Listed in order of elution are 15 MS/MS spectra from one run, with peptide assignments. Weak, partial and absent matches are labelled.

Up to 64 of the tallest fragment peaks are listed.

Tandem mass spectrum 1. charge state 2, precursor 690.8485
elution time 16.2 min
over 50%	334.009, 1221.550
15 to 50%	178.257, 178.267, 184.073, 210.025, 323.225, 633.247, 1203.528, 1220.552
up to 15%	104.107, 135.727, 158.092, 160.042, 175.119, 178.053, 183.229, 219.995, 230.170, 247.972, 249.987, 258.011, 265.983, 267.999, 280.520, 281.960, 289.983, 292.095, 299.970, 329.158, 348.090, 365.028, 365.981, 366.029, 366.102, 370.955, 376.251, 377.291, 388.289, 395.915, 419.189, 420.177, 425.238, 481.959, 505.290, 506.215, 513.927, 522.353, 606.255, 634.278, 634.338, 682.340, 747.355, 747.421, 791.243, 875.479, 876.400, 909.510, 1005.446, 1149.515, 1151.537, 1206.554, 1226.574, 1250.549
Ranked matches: {"[TMTpro]-AEEIQC[Carbamidomethyl]NGR": "90%"}
Modified residues: a TMTpro tag on the N-terminus and carbamidomethylation on C6
Calculated mass: 1379.6788 Da
Intensity explained: 13%
Bond coverage: 6 of 8
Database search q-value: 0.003
Protein match: Cysteine and glycine-rich protein 3 (Csrp3, P50462)
Protein positions: 20-28
Annotated peaks:
- y1-17, 158.09
- y1, 175.12
- y3-17, 329.16
- b1, 376.25
- b2, 505.29
- y4, 506.22
- y5, 634.28
- b3, 634.34
- parent-17^2+, 682.34
- y6, 747.36
- b4, 747.42
- b5, 875.48
- y7, 876.40
- y8, 1005.45

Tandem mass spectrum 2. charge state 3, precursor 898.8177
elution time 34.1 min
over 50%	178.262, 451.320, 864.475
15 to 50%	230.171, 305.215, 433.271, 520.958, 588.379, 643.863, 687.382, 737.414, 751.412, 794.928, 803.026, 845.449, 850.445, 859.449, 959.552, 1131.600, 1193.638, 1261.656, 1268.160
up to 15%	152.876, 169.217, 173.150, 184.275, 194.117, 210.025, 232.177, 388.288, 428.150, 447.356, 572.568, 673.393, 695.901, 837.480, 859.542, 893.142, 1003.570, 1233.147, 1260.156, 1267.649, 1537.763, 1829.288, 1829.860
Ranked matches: {"[TMTpro]-QK[TMTpro]YEESQSELE[Dehydrated]SSQK[TMTpro]": "30%", "[TMTpro]-QK[TMTpro]YEESQSELESS[Dehydrated]QK[TMTpro]": "30%", "[TMTpro]-QK[TMTpro]YEESQSELES[Dehydrated]SQK[TMTpro]": "30%", "anything else": "10%"}
The fragments leave the site open.
Annotated peaks (first sequence):
- tag ion, 305.22
- b1, 433.27
- y1, 451.32
- b5^2+, 643.86
- b6^2+, 687.38
- b7^2+, 751.41
- b8^2+, 794.93
- b9-18^2+, 850.45
- b9^2+, 859.45
- y5, 864.48
- parent-17^3+, 893.14
- y6-18, 959.55
- y14^2+, 1131.60
- y8, 1193.64
- y11, 1537.76
- y13, 1829.86

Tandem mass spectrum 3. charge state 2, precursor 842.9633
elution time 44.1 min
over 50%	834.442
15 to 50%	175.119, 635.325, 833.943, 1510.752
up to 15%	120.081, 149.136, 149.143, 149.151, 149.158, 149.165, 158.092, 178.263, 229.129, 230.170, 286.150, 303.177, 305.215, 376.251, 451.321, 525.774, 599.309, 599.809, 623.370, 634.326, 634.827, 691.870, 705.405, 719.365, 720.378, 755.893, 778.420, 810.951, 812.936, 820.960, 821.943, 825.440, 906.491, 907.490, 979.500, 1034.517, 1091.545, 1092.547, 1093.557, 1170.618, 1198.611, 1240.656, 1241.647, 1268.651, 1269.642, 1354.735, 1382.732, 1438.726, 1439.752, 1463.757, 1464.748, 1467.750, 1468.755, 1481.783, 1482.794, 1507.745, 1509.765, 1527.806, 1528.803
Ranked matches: {"[TMTpro]-MRGEAEAFAIGAR picked at isotope +2": "90%"}
Modified residues: a TMTpro tag on the N-terminus
Calculated mass: 1681.8895 Da
Intensity explained: 41%
Bond coverage: 8 of 12
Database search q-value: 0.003
Protein match: Flotillin-1 (Flot1, O08917)
Protein positions: 318-330
Annotated peaks:
- imm. F, 120.08
- y1-17, 158.09
- y1, 175.12
- y2-17, 229.13
- y3-17, 286.15
- y3, 303.18
- tag ion, 305.22
- b9^2+, 634.33
- b9^2+ iso1, 634.83
- b9^2+ iso2, 635.33
- y7, 705.41
- b4, 778.42
- y8, 834.44
- y10, 1034.52
- y11, 1091.55
- y11 iso1, 1092.55
- y11 iso2, 1093.56

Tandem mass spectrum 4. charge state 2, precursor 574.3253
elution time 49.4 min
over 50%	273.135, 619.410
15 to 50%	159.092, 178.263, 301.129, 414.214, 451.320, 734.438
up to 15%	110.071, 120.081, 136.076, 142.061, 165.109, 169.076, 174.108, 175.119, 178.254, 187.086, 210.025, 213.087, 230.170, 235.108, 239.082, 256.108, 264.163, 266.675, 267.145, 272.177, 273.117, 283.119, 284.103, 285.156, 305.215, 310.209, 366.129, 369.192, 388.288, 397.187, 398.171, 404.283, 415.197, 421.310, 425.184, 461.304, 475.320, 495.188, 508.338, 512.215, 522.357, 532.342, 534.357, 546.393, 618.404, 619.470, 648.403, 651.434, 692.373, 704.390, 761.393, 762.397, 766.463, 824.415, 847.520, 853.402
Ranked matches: {"NWLDPAK[TMTpro]": "98%"}
Modified residues: a TMTpro tag on K7
Calculated mass: 1146.6358 Da
Intensity explained: 64%
Bond coverage: 5 of 6
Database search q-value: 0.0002
Annotated peaks:
- imm. W, 159.09
- int(DP), 213.09
- a2, 273.14
- b2-18, 283.12
- b2-17, 284.10
- b2, 301.13
- tag ion, 305.22
- b3-17, 397.19
- b3, 414.21
- int(WLD), 415.20
- y1, 451.32
- b4-17, 512.22
- y2, 522.36
- y3, 619.41
- y4, 734.44
- y5, 847.52

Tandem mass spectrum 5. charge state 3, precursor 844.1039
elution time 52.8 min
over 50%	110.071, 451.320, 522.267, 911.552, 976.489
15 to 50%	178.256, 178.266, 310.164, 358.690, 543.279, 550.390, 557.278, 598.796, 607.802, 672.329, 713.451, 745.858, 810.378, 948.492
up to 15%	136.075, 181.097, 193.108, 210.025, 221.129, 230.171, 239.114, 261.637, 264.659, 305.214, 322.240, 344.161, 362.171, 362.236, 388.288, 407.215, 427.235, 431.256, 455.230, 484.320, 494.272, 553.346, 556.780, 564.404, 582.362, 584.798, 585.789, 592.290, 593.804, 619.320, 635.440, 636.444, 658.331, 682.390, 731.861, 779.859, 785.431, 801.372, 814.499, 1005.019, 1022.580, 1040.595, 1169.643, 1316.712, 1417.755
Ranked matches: {"[TMTpro]-GC[Carbamidomethyl]PPPYHTFEEPTYVK[TMTpro]": "99%"}
Modified residues: a TMTpro tag on the N-terminus, carbamidomethylation on C2 and a TMTpro tag on K16
Calculated mass: 2529.2859 Da
Intensity explained: 70%
Bond coverage: 13 of 15
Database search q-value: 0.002
Annotated peaks:
- imm. H, 110.07
- imm. Y, 136.08
- int(HT), 239.11
- tag ion, 305.21
- int(PTY-18), 344.16
- int(PTY), 362.17
- b1, 362.24
- y1, 451.32
- int(PPPY), 455.23
- a2, 494.27
- b2, 522.27
- y2, 550.39
- b7^2+, 557.28
- int(PPPYH), 592.29
- b8-18^2+, 598.80
- b8^2+, 607.80
- b3, 619.32
- b9-18^2+, 672.33
- y3, 713.45
- b10^2+, 745.86
- b11-18^2+, 801.37
- b11^2+, 810.38
- y4, 814.50
- y5, 911.55
- a6, 948.49
- b6, 976.49
- y14^2+, 1005.02
- y6-18, 1022.58
- y6, 1040.60
- y7, 1169.64
- y8, 1316.71
- y9, 1417.76

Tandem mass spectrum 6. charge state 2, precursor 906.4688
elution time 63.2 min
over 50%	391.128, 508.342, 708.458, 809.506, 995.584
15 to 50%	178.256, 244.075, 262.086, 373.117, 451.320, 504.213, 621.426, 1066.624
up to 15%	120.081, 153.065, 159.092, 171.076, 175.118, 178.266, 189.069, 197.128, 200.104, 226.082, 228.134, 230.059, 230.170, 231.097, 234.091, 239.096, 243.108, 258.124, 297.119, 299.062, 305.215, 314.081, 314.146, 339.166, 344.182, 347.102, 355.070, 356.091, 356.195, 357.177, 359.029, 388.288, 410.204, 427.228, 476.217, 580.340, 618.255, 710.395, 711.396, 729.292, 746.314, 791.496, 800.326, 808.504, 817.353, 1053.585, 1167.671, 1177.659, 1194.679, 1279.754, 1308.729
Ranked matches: {"C[Carbamidomethyl]TELNQAWTSLGK[TMTpro]": "99%"}
Modified residues: carbamidomethylation on C1 and a TMTpro tag on K13
Calculated mass: 1810.9208 Da
Intensity explained: 81%
Bond coverage: 11 of 12
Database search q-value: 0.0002
Protein match: Spectrin alpha chain, non-erythrocytic 1 (Sptan1, P16546)
Protein positions: 1314-1326
Annotated peaks:
- imm. W, 159.09
- int(QA), 200.10
- int(LN), 228.13
- int(TE), 231.10
- a2, 234.09
- int(NQ), 243.11
- b2-18, 244.08
- int(AW), 258.12
- b2, 262.09
- tag ion, 305.22
- int(NQA), 314.15
- int(ELN-18), 339.17
- int(TEL), 344.18
- int(LNQ), 356.20
- int(ELN), 357.18
- b3-18, 373.12
- b3, 391.13
- int(LNQA), 427.23
- y1, 451.32
- a4, 476.22
- b4, 504.21
- y2, 508.34
- b5, 618.26
- y3, 621.43
- y4, 708.46
- b6-17, 729.29
- b6, 746.31
- y5-18, 791.50
- b7-17, 800.33
- y5, 809.51
- b7, 817.35
- y6, 995.58
- y7, 1066.62
- y8-17, 1177.66
- y8, 1194.68
- y9, 1308.73

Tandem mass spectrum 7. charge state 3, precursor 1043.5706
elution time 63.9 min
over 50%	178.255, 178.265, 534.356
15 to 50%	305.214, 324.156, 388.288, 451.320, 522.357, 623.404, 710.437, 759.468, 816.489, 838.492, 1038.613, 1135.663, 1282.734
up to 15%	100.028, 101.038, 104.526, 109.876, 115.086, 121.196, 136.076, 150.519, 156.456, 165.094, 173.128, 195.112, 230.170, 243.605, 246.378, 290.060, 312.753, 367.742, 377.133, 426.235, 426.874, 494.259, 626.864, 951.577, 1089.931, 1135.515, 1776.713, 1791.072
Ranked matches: {"K[TMTpro]TPQGPPEIYSDTQFPSLQSTAK[TMTpro]": "98%"}
Modified residues: a TMTpro tag on K1 and a TMTpro tag on K23
Calculated mass: 3127.6687 Da
Intensity explained: 53%
Bond coverage: 13 of 22
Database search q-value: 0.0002
Protein match: Protein CDV3 (Cdv3, Q4VAA2)
Protein positions: 204-226
Annotated peaks:
- imm. Y, 136.08
- int(PP), 195.11
- tag ion, 305.21
- int(PPE), 324.16
- int(PSLQ), 426.24
- y1, 451.32
- y2, 522.36
- b2, 534.36
- y3, 623.40
- b9^2+, 626.86
- y4, 710.44
- b4, 759.47
- b5, 816.49
- y5, 838.49
- y6, 951.58
- y7, 1038.61
- y8, 1135.66
- y9, 1282.73

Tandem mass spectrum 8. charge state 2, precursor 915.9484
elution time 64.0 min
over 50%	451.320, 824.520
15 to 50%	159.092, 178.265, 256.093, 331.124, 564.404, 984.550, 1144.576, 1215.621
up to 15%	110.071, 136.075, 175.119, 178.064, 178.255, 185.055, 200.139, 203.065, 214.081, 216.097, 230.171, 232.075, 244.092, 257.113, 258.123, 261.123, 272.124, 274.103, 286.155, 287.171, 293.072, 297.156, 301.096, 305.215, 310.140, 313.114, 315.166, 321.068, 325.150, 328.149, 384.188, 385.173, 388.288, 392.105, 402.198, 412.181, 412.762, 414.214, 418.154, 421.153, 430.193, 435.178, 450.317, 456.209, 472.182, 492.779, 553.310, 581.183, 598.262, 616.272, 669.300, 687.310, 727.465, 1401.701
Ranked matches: {"DSAGVWAC[Carbamidomethyl]C[Carbamidomethyl]PYLK[TMTpro]": "99%"}
Modified residues: carbamidomethylation on C8, carbamidomethylation on C9 and a TMTpro tag on K13
Calculated mass: 1829.8765 Da
Intensity explained: 79%
Bond coverage: 11 of 12
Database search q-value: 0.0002
Protein match: Progranulin (Grn, P28798)
Protein positions: 532-544
Annotated peaks:
- imm. Y, 136.08
- imm. W, 159.09
- b2-18, 185.06
- b2, 203.07
- int(SAG), 216.10
- int(AC[Carbamidomethyl]), 232.08
- b3-18, 256.09
- int(WA), 258.12
- int(PY), 261.12
- b3, 274.10
- int(VW), 286.16
- int(C[Carbamidomethyl]C[Carbamidomethyl]-28), 293.07
- tag ion, 305.22
- b4-18, 313.11
- int(SAGV), 315.17
- int(C[Carbamidomethyl]C[Carbamidomethyl]), 321.07
- b4, 331.12
- int(AC[Carbamidomethyl]C[Carbamidomethyl]), 392.11
- a5, 402.20
- b5-18, 412.18
- int(AGVW), 414.21
- int(WAC[Carbamidomethyl]), 418.15
- int(C[Carbamidomethyl]PY), 421.15
- b5, 430.19
- y1, 451.32
- y2, 564.40
- int(C[Carbamidomethyl]C[Carbamidomethyl]PY), 581.18
- b6-18, 598.26
- b6, 616.27
- b7-18, 669.30
- b7, 687.31
- y3, 727.47
- y4, 824.52
- y5, 984.55
- y6, 1144.58
- y7, 1215.62
- y8, 1401.70

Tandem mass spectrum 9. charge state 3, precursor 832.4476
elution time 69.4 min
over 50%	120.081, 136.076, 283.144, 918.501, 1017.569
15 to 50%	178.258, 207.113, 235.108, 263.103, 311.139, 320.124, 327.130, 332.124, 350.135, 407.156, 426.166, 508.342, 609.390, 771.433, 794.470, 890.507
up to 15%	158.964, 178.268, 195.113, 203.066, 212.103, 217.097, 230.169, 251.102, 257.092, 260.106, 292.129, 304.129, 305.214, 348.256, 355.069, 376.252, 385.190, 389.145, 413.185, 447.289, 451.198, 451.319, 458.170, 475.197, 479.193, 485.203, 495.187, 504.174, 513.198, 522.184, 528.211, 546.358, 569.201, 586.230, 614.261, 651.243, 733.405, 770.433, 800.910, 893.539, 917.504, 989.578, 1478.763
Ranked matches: {"[TMTpro]-AAVD[Dehydrated]AGFVPNDMQVGQTGK[TMTpro]": "85%", "anything else": "15%"}
Modified residues: a TMTpro tag on the N-terminus, dehydration on D4 and a TMTpro tag on K19
Calculated mass: 2494.3135 Da
Intensity explained: 43%
Bond coverage: 11 of 18
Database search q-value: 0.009
Protein match: Electron transfer flavoprotein subunit alpha, mitochondrial (Etfa, Q99LC5)
Protein positions: 250-268
Annotated peaks:
- imm. F, 120.08
- tag ion, 305.21
- int(PND), 327.13
- a1, 348.26
- b1, 376.25
- b2, 447.29
- y1, 451.32
- int(PNDM), 458.17
- y2, 508.34
- b3, 546.36
- int(PNDMQ), 586.23
- y3, 609.39
- b6, 771.43
- y5, 794.47
- a7, 890.51
- y6, 893.54
- b7, 918.50
- a8, 989.58
- b8, 1017.57
- y11, 1478.76

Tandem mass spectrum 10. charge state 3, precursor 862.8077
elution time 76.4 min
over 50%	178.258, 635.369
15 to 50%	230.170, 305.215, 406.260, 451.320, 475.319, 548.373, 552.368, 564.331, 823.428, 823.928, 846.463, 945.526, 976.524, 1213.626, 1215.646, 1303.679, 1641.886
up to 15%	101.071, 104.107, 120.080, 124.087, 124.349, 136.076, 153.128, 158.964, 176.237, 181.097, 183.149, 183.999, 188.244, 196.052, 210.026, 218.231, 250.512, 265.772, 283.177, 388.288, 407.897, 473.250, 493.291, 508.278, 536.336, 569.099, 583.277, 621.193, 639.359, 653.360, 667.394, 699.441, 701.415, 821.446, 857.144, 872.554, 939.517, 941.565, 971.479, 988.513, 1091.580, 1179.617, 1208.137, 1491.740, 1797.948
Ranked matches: {"[TMTpro]-TSAAPGGVPLQPQDLEFTK[TMTpro] with a sodium ion in place of a proton (+21.982 Da) (unlocalised)": "90%"}
Protein match: Cytochrome b-c1 complex subunit 2, mitochondrial (Uqcrc2, Q9DB77)
Protein positions: 24-42
Annotated peaks:
- imm. Q, 101.07
- imm. F, 120.08
- tag ion, 305.22
- b1, 406.26
- y1, 451.32
- b2, 493.29
- a3, 536.34
- y2, 552.37
- b3, 564.33
- b4, 635.37
- y3, 699.44
- y11^2+, 821.45
- b7, 846.46
- y5, 941.57
- b8, 945.53
- y15^2+, 976.52
- y8, 1303.68
- y11, 1641.89
- y13, 1797.95

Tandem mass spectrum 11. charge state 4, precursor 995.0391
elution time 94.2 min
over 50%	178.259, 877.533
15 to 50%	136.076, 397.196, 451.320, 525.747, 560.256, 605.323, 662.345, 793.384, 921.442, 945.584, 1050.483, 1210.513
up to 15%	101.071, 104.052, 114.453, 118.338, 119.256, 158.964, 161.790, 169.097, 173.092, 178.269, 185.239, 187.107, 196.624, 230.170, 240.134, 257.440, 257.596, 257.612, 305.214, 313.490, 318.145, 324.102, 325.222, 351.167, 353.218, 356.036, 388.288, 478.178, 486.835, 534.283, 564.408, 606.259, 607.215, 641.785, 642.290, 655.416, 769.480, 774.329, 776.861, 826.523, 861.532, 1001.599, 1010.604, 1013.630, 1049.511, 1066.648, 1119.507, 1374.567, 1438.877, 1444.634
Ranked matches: {"[TMTpro]-NDAGMQEC[Carbamidomethyl]YATLSVLEPAAIVEK[TMTpro]PESIK[TMTpro] picked at isotope +1": "99%"}
Modified residues: a TMTpro tag on the N-terminus, carbamidomethylation on C8, a TMTpro tag on K23 and a TMTpro tag on K28
Calculated mass: 3975.1155 Da
Intensity explained: 57%
Bond coverage: 17 of 27
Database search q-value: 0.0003
Protein match: Titin (Ttn, A2ASS6)
Protein positions: 8457-8484
Annotated peaks:
- imm. Q, 101.07
- imm. M, 104.05
- imm. Y, 136.08
- int(PA), 169.10
- int(AT), 173.09
- int(SV), 187.11
- int(PAA), 240.13
- tag ion, 305.21
- int(C[Carbamidomethyl]Y), 324.10
- int(PAAI), 353.22
- y1, 451.32
- b2, 534.28
- y2, 564.41
- b3, 605.32
- y6^2+, 655.42
- b4, 662.35
- y8^2+, 769.48
- b5, 793.38
- y10^2+, 861.53
- y5, 877.53
- b6, 921.44
- y12^2+, 945.58
- y13-17^2+, 1001.60
- b7, 1050.48
- y14^2+, 1066.65
- b8, 1210.51
- y7, 1438.88
- b10, 1444.63

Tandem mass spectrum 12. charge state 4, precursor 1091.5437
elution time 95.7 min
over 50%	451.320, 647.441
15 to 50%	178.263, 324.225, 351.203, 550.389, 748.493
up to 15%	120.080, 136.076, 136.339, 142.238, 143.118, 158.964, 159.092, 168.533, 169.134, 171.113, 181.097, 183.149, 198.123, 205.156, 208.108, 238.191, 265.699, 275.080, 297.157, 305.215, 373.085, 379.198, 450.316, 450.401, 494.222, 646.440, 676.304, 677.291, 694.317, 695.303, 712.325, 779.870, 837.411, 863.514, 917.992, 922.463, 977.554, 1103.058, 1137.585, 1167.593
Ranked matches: {"QPAVDGGSPILGYFIDK[TMTpro]C[Carbamidomethyl]EVGTDTWSQC[Carbamidomethyl]NDTPVK[TMTpro]": "90%"}
Modified residues: a TMTpro tag on K17, carbamidomethylation on C18, carbamidomethylation on C28 and a TMTpro tag on K34
Calculated mass: 4362.1434 Da
Intensity explained: 71%
Bond coverage: 10 of 33
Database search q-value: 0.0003
Protein match: Myomesin-1 (Myom1, Q62234)
Protein positions: 512-545
Annotated peaks:
- imm. F, 120.08
- imm. Y, 136.08
- int(AV-28), 143.12
- imm. W, 159.09
- int(AV), 171.11
- a2, 198.12
- b2-18, 208.11
- int(C[Carbamidomethyl]N), 275.08
- b3, 297.16
- tag ion, 305.22
- y3^2+, 324.23
- b4-17, 379.20
- y1, 451.32
- b5-17, 494.22
- y2, 550.39
- y3, 647.44
- b8-18, 694.32
- b8-17, 695.30
- b8, 712.33
- y4, 748.49
- int(DK[TMTpro]C[Carbamidomethyl]E), 837.41
- y5, 863.51
- b10, 922.46
- y6, 977.55
- b18-18^2+, 1103.06
- y7, 1137.59
- b19-18^2+, 1167.59

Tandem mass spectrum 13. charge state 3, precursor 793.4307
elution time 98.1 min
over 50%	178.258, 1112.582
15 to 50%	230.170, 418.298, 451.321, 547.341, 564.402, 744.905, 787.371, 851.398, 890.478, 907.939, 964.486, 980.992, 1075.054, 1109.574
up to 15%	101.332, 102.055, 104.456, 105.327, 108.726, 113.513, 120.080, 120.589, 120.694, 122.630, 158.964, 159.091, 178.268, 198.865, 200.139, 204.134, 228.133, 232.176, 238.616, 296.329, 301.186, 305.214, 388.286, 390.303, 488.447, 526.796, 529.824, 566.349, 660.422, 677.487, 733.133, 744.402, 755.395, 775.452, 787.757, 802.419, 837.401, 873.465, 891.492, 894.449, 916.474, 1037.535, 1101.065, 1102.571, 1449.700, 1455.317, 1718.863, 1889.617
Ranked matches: {"[TMTpro]-LELDDVTSNMEQIIK[TMTpro] and a sodium ion in place of a proton (+21.982 Da), position not fixed by the fragments": "90%"}
Annotated peaks:
- imm. E, 102.06
- tag ion, 305.21
- a1, 390.30
- b1, 418.30
- y1, 451.32
- b2, 547.34
- y2, 564.40
- b3, 660.42
- y3, 677.49
- y10^2+, 744.91
- b4, 775.45
- parent-17^3+, 787.76
- y11^2+, 802.42
- b5, 890.48
- y13^2+, 916.47
- y14^2+, 980.99
- y12, 1718.86

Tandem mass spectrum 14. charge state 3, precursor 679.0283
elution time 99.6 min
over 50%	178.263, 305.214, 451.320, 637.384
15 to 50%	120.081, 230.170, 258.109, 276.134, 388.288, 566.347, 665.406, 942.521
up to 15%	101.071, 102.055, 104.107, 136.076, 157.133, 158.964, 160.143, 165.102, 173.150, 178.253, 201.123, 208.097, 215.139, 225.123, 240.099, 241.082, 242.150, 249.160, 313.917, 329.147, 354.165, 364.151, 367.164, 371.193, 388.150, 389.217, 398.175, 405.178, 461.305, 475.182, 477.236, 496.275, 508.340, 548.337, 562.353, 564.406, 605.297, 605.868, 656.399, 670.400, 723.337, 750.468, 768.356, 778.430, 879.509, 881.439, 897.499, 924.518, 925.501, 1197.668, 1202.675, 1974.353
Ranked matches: {"LQEAYYIFQELADK[TMTpro]": "99%"}
Modified residues: a TMTpro tag on K14
Calculated mass: 2034.0634 Da
Intensity explained: 45%
Bond coverage: 10 of 13
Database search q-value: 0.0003
Protein match: Coatomer subunit epsilon (Cope, O89079)
Protein positions: 198-211
Annotated peaks:
- imm. Q, 101.07
- imm. E, 102.06
- imm. F, 120.08
- imm. Y, 136.08
- b2-17, 225.12
- b2, 242.15
- tag ion, 305.21
- int(QEA), 329.15
- b3-17, 354.17
- int(EAY), 364.15
- b3, 371.19
- int(IFQ), 389.22
- int(FQE), 405.18
- y1, 451.32
- y2-18, 548.34
- y2, 566.35
- b5, 605.30
- y3, 637.38
- y4, 750.47
- b6, 768.36
- y5, 879.51
- b7, 881.44

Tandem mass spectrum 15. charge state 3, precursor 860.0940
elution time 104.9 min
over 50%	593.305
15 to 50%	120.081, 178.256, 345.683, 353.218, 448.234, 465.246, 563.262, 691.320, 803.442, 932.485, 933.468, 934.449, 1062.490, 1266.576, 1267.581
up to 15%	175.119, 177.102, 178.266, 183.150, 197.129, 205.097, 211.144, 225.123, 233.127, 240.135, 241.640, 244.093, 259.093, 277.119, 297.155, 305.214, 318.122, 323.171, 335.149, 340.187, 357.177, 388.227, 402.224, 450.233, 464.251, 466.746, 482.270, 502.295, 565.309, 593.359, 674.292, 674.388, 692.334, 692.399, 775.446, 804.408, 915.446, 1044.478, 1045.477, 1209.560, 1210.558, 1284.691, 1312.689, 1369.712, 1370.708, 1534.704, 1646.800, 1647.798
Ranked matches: {"[TMTpro]-C[Carbamidomethyl]QPLELD[Dehydrated]GLGFEELQDLC[Carbamidomethyl]R": "85%", "anything else": "15%"}
Modified residues: a TMTpro tag on the N-terminus, carbamidomethylation on C1, dehydration on D7 and carbamidomethylation on C18
Calculated mass: 2577.2528 Da
Intensity explained: 71%
Bond coverage: 13 of 18
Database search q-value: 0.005
Protein match: Troponin I, cardiac muscle (Tnni3, P48787)
Protein positions: 81-99
Annotated peaks:
- imm. F, 120.08
- y1, 175.12
- int(GF-28), 177.10
- int(PL-28), 183.15
- int(GF), 205.10
- int(PL), 211.14
- int(QD), 244.09
- int(EE), 259.09
- int(FE), 277.12
- tag ion, 305.21
- y2-17, 318.12
- y2, 335.15
- int(PLE), 340.19
- int(LQD), 357.18
- y3, 448.23
- b1, 465.25
- y4, 563.26
- a2, 565.31
- b2, 593.31
- y5-17, 674.29
- y5, 691.32
- a4, 775.45
- b4, 803.44
- y6, 804.41
- b5, 932.49
- y8-18, 1044.48
- y8-18 iso1, 1045.48
- y8, 1062.49
- y9, 1209.56
- y9 iso1, 1210.56
- y10, 1266.58
- y10 iso1, 1267.58
- a9, 1284.69
- b9, 1312.69
- b10, 1369.71
- b10 iso1, 1370.71
- y14, 1646.80
- y14 iso1, 1647.80

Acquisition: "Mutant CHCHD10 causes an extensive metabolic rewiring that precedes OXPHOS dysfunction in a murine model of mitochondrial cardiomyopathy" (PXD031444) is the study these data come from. Sample: Mus musculus. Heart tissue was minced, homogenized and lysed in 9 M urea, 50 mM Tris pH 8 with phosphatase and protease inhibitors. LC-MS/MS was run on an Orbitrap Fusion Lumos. The sample: material: heart. The peptides come from proteins digested with trypsin. The spectra come from Orbitrap Fusion Lumos, and fragmentation was by HCD.